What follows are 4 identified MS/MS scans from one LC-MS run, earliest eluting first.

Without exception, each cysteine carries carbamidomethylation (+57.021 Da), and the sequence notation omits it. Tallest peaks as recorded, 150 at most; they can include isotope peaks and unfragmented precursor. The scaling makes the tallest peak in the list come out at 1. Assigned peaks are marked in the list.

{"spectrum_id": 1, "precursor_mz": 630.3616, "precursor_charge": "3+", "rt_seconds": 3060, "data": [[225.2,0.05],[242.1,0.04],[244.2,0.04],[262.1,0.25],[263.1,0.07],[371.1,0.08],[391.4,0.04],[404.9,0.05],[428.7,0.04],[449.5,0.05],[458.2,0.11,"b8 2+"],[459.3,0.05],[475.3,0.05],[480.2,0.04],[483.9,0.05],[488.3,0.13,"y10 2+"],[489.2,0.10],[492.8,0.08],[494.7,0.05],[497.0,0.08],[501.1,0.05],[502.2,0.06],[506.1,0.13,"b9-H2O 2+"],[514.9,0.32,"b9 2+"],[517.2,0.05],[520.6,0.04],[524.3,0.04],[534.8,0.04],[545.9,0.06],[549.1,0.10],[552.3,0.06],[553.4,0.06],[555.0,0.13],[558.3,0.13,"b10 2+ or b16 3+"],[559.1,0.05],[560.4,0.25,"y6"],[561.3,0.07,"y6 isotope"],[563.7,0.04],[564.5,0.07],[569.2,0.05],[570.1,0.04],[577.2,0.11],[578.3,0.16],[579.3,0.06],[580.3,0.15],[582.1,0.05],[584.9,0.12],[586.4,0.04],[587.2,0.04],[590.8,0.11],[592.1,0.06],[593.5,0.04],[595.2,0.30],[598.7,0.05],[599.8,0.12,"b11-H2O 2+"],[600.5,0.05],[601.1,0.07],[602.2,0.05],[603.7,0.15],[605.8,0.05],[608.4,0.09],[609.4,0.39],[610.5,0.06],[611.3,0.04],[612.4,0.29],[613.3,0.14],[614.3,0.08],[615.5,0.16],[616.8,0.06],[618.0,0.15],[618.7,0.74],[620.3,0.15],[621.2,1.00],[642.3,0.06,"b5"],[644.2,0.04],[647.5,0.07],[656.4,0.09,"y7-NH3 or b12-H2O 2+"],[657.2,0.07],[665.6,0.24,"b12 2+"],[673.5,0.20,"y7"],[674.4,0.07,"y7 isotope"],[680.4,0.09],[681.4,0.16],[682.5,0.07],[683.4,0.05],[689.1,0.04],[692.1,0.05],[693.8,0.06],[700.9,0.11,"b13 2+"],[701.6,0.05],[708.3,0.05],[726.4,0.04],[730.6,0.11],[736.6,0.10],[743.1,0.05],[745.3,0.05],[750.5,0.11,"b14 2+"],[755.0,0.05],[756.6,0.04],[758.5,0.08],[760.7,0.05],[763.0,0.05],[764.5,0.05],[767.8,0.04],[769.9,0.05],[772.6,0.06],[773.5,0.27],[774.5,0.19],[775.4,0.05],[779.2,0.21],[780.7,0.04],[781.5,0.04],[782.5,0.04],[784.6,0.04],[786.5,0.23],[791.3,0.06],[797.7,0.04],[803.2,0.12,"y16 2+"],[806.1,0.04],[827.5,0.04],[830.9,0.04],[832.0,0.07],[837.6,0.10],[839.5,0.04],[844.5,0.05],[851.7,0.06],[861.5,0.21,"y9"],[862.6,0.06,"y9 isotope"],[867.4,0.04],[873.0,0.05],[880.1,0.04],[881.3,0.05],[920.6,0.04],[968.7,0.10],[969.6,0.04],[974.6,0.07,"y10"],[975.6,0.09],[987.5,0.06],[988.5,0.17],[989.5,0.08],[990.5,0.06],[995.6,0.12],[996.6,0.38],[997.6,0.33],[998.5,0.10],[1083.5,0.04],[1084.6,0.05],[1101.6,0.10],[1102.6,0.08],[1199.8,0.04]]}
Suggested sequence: RKEVETTALSTIAVATAK
Chance of being right: 0.99
Modifications: none; Formula: C81H145N23O28; Calculated monoisotopic mass: 1888.0629 Da; Share of listed intensity explained: 17%; Protein match: Titin (Ttn, A2ASS6); Position in protein: 649-666; Precursor neutral mass: 1888.063 Da

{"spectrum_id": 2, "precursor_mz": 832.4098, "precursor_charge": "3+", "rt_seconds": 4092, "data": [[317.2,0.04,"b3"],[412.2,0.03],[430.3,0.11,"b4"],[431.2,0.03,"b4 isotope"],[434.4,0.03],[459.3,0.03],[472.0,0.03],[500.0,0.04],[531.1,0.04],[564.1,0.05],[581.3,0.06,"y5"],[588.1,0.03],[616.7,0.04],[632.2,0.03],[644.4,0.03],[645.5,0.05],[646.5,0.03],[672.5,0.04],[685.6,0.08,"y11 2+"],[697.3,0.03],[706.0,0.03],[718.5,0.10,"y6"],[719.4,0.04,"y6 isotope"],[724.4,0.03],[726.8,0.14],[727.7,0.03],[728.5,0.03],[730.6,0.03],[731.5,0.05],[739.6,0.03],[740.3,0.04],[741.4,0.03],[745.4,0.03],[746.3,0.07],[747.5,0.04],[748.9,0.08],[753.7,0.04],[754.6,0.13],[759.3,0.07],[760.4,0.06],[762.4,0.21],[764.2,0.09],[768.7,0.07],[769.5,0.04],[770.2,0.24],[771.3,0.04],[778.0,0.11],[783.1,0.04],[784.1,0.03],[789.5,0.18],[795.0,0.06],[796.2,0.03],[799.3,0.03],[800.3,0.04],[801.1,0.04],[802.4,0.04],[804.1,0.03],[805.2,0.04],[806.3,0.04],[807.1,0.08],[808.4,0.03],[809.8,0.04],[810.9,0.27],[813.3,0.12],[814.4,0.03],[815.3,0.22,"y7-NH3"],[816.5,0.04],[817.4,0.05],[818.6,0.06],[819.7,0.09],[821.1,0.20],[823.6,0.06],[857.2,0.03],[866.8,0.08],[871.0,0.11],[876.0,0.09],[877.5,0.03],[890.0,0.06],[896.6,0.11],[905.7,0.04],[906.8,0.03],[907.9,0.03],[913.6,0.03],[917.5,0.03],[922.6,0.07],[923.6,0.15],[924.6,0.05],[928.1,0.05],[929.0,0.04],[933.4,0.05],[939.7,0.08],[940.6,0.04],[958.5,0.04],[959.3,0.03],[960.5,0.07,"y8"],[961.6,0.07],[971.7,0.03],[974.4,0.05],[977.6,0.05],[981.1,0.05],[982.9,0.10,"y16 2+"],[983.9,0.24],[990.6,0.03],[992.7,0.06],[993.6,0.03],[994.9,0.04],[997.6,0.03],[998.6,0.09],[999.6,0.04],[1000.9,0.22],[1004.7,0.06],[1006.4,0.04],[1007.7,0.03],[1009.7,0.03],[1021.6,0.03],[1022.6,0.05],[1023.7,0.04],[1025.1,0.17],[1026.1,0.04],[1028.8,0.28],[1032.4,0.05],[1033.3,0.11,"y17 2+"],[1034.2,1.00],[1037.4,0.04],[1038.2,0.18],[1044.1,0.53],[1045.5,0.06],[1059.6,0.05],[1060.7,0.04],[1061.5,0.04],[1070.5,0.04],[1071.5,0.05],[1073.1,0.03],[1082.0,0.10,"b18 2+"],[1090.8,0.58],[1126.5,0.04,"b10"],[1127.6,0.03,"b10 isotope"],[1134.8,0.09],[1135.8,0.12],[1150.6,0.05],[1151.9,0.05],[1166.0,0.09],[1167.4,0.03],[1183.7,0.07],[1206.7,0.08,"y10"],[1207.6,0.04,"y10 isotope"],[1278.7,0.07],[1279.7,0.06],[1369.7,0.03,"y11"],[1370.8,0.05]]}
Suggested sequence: MGKITSEELHYFVQNHFTSAR
Chance of being right: 0.99
Modifications: none; Formula: C111H167N31O33S; Calculated monoisotopic mass: 2494.2063 Da; Share of listed intensity explained: 11%; Protein match: Cytochrome b-c1 complex subunit 2, mitochondrial (Uqcrc2, Q9DB77); Position in protein: 197-217; Precursor neutral mass: 2494.208 Da

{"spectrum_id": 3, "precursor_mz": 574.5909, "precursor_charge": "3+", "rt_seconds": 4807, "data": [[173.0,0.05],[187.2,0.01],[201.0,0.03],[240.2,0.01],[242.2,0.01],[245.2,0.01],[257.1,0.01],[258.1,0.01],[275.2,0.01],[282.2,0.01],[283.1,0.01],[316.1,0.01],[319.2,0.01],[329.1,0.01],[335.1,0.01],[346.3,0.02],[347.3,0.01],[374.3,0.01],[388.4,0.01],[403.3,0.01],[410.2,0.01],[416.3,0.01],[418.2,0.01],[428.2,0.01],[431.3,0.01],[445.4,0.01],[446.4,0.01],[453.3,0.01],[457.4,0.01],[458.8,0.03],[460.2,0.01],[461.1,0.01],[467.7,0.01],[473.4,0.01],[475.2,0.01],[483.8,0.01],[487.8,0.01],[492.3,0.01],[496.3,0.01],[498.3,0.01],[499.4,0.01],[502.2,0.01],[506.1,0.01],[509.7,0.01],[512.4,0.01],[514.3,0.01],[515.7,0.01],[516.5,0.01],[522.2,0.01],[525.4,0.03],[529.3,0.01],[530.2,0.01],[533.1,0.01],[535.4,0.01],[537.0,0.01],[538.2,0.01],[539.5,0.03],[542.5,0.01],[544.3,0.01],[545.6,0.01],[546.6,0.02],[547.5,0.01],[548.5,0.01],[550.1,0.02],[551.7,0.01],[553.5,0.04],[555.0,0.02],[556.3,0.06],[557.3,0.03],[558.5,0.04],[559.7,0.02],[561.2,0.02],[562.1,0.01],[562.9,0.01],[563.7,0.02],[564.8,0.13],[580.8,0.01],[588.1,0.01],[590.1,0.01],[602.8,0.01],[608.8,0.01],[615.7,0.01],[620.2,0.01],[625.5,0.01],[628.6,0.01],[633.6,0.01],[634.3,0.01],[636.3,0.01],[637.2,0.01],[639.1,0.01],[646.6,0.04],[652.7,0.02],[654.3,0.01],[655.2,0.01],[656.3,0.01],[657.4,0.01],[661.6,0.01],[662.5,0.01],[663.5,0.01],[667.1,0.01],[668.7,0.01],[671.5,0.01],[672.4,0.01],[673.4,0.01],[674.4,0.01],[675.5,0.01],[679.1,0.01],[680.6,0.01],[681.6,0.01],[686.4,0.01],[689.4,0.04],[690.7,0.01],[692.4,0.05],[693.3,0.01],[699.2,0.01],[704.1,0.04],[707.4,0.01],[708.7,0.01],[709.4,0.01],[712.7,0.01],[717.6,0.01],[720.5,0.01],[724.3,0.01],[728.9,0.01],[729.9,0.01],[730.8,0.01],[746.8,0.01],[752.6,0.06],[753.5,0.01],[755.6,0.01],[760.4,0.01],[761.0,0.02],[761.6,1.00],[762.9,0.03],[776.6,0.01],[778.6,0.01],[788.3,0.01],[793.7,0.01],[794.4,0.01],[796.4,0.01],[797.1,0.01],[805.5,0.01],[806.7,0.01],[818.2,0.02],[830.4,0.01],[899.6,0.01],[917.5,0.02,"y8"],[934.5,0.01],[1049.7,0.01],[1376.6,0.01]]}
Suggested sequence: SAQGDSQMSHSLQMSK
Chance of being right: 0.90
Modifications: none; Formula: C67H112N22O27S2; Calculated monoisotopic mass: 1720.7509 Da; Share of listed intensity explained: 1%; Protein match: Nebulin-related-anchoring protein (Nrap, Q80XB4); Position in protein: 835-850; Precursor neutral mass: 1720.751 Da

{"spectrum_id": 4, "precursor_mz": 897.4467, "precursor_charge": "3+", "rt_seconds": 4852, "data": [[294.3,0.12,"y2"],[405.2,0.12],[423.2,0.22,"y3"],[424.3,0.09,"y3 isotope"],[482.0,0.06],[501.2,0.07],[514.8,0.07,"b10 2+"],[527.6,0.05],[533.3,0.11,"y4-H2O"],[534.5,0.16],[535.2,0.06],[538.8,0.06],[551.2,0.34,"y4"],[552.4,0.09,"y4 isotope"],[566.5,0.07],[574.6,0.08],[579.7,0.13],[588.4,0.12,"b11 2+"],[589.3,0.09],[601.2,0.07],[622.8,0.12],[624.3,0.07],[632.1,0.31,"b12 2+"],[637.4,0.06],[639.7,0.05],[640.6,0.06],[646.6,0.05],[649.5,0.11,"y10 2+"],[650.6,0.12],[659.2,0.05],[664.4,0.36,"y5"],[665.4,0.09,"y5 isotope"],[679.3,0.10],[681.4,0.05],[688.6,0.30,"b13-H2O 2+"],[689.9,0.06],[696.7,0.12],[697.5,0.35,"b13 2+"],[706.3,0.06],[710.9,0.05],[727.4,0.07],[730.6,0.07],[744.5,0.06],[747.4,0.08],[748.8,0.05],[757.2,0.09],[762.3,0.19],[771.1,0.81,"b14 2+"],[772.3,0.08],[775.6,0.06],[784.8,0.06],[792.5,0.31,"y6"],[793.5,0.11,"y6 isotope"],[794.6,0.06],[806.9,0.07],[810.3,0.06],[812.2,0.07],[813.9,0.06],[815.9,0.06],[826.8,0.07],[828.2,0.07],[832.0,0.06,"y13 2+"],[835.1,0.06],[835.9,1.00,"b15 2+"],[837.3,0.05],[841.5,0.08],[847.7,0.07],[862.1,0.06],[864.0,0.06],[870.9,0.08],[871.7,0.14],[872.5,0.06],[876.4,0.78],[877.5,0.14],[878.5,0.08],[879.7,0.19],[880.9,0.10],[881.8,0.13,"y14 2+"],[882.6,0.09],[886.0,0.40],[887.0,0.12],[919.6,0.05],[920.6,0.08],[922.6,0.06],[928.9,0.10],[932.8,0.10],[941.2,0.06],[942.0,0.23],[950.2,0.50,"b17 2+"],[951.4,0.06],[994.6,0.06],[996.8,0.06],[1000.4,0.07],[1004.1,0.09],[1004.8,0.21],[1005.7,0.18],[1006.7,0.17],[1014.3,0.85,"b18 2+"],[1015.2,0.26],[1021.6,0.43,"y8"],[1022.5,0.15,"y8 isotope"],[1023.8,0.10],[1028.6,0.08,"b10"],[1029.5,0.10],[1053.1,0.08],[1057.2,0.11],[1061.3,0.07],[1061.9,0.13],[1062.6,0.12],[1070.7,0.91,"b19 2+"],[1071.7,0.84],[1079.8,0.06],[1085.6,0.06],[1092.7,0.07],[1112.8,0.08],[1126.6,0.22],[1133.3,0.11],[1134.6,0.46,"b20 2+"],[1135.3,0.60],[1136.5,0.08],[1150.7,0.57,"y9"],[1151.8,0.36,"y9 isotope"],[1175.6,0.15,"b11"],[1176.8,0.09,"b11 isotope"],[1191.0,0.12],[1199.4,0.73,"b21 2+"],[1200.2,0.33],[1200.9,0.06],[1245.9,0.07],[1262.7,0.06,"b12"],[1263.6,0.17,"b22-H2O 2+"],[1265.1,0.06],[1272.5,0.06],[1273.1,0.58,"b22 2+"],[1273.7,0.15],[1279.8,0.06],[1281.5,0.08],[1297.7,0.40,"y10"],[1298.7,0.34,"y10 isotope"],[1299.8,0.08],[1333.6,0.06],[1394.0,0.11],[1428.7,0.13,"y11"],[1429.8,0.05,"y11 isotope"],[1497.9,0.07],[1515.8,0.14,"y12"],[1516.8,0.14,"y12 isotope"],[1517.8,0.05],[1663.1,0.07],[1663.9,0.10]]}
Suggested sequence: KRIEGGSSNVFSMFEQTQIQEFK
Chance of being right: 0.99
Modifications: none; Formula: C118H184N32O38S; Calculated monoisotopic mass: 2689.3170 Da; Share of listed intensity explained: 51%; Precursor neutral mass: 2689.318 Da

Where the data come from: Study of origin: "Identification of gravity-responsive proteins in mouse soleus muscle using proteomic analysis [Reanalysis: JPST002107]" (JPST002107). Biological source: Mus musculus. Proteomic study of mouse soleus muscle under altered gravity (spaceflight, hypergravity and hindlimb unloading) to find gravity-responsive proteins linked to muscle and bone loss. Muscles from male C57BL/6J mice were analysed against matched controls, and soluble and insoluble protein fractions appear to have been measured separately. Recorded for this sample: strain: C57BL/6J; material: soleus muscle; treatment: hypergravity. The proteins underwent trypsin digestion. Which instrument? LTQ Orbitrap Elite. Fragment m/z values are accurate only to about 0.5.